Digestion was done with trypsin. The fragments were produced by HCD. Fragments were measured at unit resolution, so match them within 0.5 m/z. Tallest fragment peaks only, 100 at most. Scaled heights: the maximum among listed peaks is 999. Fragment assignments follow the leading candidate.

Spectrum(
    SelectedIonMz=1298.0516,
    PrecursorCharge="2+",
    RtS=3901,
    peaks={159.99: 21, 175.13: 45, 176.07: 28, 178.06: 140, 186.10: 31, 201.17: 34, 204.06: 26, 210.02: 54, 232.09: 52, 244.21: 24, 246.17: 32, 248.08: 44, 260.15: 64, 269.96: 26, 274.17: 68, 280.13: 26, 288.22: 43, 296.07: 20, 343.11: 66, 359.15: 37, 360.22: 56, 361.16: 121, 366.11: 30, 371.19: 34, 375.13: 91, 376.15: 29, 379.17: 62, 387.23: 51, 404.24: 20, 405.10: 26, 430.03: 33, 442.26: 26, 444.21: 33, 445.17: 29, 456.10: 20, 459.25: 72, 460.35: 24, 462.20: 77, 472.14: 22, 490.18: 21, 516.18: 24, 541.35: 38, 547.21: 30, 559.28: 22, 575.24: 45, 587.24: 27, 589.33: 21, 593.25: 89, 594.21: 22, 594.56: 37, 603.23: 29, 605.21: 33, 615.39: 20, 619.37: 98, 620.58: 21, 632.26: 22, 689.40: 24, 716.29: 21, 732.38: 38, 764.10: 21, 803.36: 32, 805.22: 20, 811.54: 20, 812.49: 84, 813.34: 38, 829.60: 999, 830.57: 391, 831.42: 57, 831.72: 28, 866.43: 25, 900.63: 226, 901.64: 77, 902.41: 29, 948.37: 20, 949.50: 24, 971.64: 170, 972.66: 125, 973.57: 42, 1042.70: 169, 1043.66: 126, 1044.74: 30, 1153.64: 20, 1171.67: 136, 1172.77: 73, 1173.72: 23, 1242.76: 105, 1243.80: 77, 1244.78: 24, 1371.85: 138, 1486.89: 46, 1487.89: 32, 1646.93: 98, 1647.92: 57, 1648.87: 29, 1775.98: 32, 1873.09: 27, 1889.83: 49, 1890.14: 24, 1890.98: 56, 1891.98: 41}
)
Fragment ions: y1 = 175.13 | y2 = 246.17 | y3 = 360.22 | y4 = 459.25 | y5 = 619.37 | y6 = 732.38 | y7 = 829.60 | y8 = 900.63 | y9 = 971.64 | y10 = 1042.70 | y11 = 1171.67 | y12 = 1242.76 | y13 = 1371.85 | y14 = 1486.89 | y15 = 1646.93 | y16 = 1775.98 | b3 = 379.17 | b5 = 593.25 | b8 = 949.50 | y4-NH3 = 442.26 | y7-H2O = 811.54 | y7-NH3 = 812.49 | y11-H2O = 1153.64 | b2-H2O = 201.17 | b3-H2O = 361.16 | b5-H2O = 575.24 | b7-NH3 = 803.36 | b5 iso1 = 594.21 | y7-NH3 iso1 = 813.34 | y7 iso1 = 830.57 | y8 iso1 = 901.64 | y9 iso1 = 972.66 | y10 iso1 = 1043.66 | y11 iso1 = 1172.77 | y12 iso1 = 1243.80 | y14 iso1 = 1487.89 | y15 iso1 = 1647.92
Peptide: MSC(cam)VDINEC(cam)DEAEAAAPLC(cam)VNAR
Assignment confidence: 99%
Other candidates: none
PTMs: carbamidomethylation on C3, carbamidomethylation on C9 and carbamidomethylation on C19
Monoisotopic mass: 2594.0869 Da
Precursor mass error: +0.7 ppm
Cleavages seen: 18 of 22
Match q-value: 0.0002
Residues whose order the peaks leave open: M1-C3, V4-D5, I6-N7